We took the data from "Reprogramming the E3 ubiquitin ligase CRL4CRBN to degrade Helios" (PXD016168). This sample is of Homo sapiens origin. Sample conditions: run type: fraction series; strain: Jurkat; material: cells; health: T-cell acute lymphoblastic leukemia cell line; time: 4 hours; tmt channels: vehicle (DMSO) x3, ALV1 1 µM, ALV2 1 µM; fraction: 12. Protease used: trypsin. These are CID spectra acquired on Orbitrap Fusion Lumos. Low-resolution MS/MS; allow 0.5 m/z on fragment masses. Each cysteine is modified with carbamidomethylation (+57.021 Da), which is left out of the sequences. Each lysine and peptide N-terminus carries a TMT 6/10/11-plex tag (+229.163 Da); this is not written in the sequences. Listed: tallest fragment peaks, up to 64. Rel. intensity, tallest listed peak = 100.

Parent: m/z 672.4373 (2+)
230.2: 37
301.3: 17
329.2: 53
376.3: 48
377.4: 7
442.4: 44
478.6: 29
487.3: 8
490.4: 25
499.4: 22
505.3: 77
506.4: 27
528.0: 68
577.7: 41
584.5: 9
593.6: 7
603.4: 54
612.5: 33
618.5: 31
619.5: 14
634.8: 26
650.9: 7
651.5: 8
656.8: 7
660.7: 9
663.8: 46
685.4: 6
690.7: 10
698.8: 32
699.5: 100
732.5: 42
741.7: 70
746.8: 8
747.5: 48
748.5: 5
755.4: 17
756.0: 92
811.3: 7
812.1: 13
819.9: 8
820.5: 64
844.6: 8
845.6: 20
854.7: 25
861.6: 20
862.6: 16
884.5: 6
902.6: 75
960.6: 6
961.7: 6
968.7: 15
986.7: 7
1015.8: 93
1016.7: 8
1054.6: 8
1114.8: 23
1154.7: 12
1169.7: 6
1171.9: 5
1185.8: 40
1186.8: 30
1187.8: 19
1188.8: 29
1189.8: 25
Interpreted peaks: 376.3 (y1 +K), 490.4 (y2 +N), 603.4 (y3 +L), 732.5 (y4 +E), 845.6 (y5 +L), 902.6 (y6 +G), 1015.8 (y7 +L), 329.2 (b1 +V), 442.4 (b2 +L), 499.4 (b3 +G), 612.5 (b4 +L), 741.7 (b5 +E), 854.7 (b6 +L), 968.7 (b7 +N), 884.5 (y6-H2O), 301.3 (a1), 584.5 (a4), 663.8 (precursor-H2O^2), 377.4 (y1 13C), 1016.7 (y7 13C)
Candidate peptides: {"VLGLELNK": "99%"}
PTMs: only the fixed ones
Elemental formula: C56[13C]8H112N12[15N]2O16
Monoisotopic mass: 1342.8590 Da
Error: +0.8 ppm
Explained intensity: 40%
Cleavages seen: 7 of 7
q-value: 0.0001
Protein match: DNA excision repair protein ERCC-8 (ERCC8, Q13216)
Taxon: Homo sapiens
Neutral mass: 1342.860 Da
Stretches of unproven order: none